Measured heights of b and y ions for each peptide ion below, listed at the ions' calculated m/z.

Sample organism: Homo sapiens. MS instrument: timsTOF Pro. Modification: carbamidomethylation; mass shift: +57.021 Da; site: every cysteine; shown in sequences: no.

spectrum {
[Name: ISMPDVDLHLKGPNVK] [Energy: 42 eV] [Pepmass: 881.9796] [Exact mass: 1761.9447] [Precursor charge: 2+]
M/Z | RelativeIntensity | Ion
201.123 | 100 | b2
360.224 | 86 | y3
457.277 | 60 | y4
514.298 | 96 | y5
544.244 | 66 | b5
642.393 | 88 | y6
755.477 | 20 | y7
892.536 | 94 | y8
1005.620 | 52 | y9
1008.482 | 22 | b9
1120.647 | 22 | y10
1121.566 | 22 | b10
1249.661 | 50 | b11
}

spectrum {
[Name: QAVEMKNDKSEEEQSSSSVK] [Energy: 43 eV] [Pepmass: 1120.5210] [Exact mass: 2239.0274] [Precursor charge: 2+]
M/Z | RelativeIntensity | Ion
559.254 | 48 | b5
594.309 | 22 | y6
687.349 | 30 | b6
801.392 | 100 | b7
851.411 | 35 | y8
916.419 | 14 | b8
}

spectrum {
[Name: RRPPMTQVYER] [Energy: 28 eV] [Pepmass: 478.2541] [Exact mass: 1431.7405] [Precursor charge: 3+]
M/Z | RelativeIntensity | Ion
254.161 | 61 | b4++
304.162 | 40 | y2
434.235 | 47 | b7++
467.225 | 100 | y3
483.769 | 57 | b8++
512.250 | 69 | y8++
560.776 | 60 | y9++
565.300 | 32 | b9++
566.293 | 80 | y4
629.822 | 29 | b10++
638.356 | 10 | b5
638.827 | 46 | y10++
694.352 | 48 | y5
739.403 | 72 | b6
795.400 | 56 | y6
966.530 | 40 | b8
}

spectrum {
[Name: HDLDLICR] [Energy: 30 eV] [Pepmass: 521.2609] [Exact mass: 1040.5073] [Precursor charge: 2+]
M/Z | RelativeIntensity | Ion
253.093 | 49 | b2
335.150 | 6 | y2
366.177 | 28 | b3
448.234 | 15 | y3
481.204 | 43 | b4
561.318 | 81 | y4
594.288 | 31 | b5
676.345 | 60 | y5
707.372 | 24 | b6
789.429 | 100 | y6
904.456 | 62 | y7
}

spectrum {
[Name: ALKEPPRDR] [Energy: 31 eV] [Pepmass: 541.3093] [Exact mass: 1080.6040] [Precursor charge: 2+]
M/Z | RelativeIntensity | Ion
313.223 | 100 | b3
442.266 | 100 | b4
539.319 | 22 | b5
543.300 | 78 | y4
640.353 | 86 | y5
769.395 | 48 | y6
792.473 | 64 | b7
897.490 | 11 | y7
907.500 | 49 | b8
1010.574 | 31 | y8
}

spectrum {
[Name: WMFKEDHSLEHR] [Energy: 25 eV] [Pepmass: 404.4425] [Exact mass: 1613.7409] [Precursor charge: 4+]
M/Z | RelativeIntensity | Ion
312.178 | 22 | y2
361.670 | 52 | b5++
389.701 | 49 | y6++
441.220 | 81 | y3
447.215 | 19 | y7++
511.736 | 47 | y8++
554.305 | 41 | y4
575.784 | 86 | y9++
641.337 | 44 | y5
649.318 | 100 | y10++
722.333 | 37 | b5
778.395 | 34 | y6
893.422 | 18 | y7
1022.465 | 26 | y8
}

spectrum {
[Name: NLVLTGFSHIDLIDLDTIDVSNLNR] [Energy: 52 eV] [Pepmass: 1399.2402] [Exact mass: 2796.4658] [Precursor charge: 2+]
M/Z | RelativeIntensity | Ion
289.162 | 19 | y2
327.203 | 57 | b3
402.246 | 19 | y3
440.287 | 100 | b4
541.334 | 40 | b5
603.321 | 45 | y5
702.389 | 87 | y6
745.424 | 49 | b7
817.416 | 23 | y7
832.456 | 19 | b8
1031.548 | 72 | y9
1082.599 | 49 | b10
1146.575 | 91 | y10
1374.686 | 98 | y12
}